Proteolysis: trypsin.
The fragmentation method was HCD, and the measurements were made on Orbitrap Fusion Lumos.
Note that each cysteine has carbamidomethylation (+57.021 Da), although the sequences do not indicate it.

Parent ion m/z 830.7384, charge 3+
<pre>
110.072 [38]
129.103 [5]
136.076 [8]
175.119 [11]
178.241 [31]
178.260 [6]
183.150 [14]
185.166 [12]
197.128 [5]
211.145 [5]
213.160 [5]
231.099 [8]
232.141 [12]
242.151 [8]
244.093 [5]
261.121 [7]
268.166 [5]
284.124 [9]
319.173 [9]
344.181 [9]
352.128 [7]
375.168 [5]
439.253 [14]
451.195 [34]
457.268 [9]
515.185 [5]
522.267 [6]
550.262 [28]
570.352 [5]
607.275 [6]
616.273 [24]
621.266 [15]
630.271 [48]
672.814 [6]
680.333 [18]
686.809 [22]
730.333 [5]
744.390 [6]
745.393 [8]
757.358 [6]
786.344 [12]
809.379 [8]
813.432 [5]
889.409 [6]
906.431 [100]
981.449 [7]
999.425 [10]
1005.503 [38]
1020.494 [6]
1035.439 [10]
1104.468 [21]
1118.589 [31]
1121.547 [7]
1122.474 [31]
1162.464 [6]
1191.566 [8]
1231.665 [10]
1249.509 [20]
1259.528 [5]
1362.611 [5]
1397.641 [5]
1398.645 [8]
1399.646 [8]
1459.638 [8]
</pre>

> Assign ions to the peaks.
110.072 Imm-H, 136.076 Imm-Y, 175.119 y1, 185.166 a2, 197.128 int(VP), 213.160 b2, 232.141 y2, 284.124 int(PEG), 439.253 int(IVPE), 621.266 b10-H2O(2+), 630.271 b10(2+), 680.333 y6, 686.809 b11(2+), 757.358 b6, 809.379 y7, 889.409 y8-NH3, 906.431 y8, 1005.503 y9, 1035.439 b8, 1104.468 b9-H2O, 1118.589 y10, 1122.474 b9, 1231.665 y11, 1259.528 b10

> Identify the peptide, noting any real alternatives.
LVEHYDYDSHLIVPEGVYEGR
Confidence: 99%